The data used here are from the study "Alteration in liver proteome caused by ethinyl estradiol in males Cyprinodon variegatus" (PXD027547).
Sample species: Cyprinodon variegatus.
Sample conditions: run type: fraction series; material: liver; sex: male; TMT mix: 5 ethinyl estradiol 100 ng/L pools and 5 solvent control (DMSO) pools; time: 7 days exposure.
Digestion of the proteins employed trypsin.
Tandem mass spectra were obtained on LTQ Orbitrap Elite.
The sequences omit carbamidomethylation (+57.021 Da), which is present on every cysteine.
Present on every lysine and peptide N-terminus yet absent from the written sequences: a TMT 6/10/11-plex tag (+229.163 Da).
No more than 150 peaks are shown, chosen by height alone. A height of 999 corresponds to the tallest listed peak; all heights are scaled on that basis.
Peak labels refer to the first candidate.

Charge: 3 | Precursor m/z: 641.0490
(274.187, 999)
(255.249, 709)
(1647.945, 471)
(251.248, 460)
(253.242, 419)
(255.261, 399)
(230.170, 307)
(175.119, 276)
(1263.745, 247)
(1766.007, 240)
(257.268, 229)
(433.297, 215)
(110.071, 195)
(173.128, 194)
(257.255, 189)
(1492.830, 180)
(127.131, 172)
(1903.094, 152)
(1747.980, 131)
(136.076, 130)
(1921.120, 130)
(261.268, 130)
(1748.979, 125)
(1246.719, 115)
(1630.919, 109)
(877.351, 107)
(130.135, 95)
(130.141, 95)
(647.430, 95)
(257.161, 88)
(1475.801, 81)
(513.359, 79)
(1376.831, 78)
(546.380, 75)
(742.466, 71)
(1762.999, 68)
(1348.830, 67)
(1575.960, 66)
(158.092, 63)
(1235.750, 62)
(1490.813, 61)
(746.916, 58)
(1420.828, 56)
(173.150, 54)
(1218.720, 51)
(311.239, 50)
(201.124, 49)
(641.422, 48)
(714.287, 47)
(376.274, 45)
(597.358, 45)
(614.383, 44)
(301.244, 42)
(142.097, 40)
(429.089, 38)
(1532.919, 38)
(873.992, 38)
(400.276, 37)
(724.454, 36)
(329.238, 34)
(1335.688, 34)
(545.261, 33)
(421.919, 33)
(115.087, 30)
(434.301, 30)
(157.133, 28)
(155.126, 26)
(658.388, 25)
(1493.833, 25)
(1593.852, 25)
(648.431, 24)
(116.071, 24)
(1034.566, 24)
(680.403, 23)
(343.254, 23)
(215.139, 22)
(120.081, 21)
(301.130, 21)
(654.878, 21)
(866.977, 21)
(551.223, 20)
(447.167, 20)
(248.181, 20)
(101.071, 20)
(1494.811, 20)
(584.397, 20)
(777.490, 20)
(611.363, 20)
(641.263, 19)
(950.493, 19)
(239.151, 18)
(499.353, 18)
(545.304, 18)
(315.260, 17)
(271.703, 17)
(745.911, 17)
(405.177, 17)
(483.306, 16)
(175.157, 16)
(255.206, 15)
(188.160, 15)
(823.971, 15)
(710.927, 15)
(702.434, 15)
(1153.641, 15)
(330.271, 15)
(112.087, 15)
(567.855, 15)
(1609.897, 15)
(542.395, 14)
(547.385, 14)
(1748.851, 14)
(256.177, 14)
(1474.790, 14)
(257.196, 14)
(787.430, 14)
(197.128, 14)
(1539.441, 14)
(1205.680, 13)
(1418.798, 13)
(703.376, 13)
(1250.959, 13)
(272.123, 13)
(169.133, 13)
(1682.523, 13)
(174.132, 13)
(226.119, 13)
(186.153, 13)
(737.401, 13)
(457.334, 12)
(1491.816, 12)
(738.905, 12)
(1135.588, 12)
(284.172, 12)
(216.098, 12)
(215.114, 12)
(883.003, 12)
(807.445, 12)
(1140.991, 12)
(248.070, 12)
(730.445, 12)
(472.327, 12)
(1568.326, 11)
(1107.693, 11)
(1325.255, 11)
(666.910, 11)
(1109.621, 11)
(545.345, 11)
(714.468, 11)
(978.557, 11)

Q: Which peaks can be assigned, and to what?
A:
112.09  imm. R-NH3
127.13  tag reporter
130.14  tag reporter
130.14  tag reporter
136.08  imm. Y
158.09  y1-NH3
175.12  y1
230.17  cleaved tag
256.18  y2-H2O
257.16  y2-NH3
272.12  internal-VGD
274.19  y2
315.26  a1
343.25  b1
499.35  b2
545.30  y5
567.86  b5++
597.36  b3-NH3
614.38  b3
658.39  y6
680.40  b7-NH3++
703.38  y10-NH3++
787.43  y7
950.49  y8
1235.75  a6
1246.72  b6-NH3
1263.75  b6
1348.83  a7
1376.83  b7
1532.92  b9
1630.92  b10-NH3
1647.95  b10
1921.12  p

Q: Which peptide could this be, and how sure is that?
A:
1. LRDKYEIVGDVR: 99%

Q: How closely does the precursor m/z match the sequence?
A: The deviation from the calculated m/z of 641.0472 is +2.8 ppm.

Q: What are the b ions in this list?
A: b1, b2, b3, b5, b6, b7, b9 and b10.

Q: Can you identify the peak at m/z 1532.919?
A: The ion at m/z 1532.919 is b9, corresponding to the first 9 residues (LRDKYEIVG), charge 1+.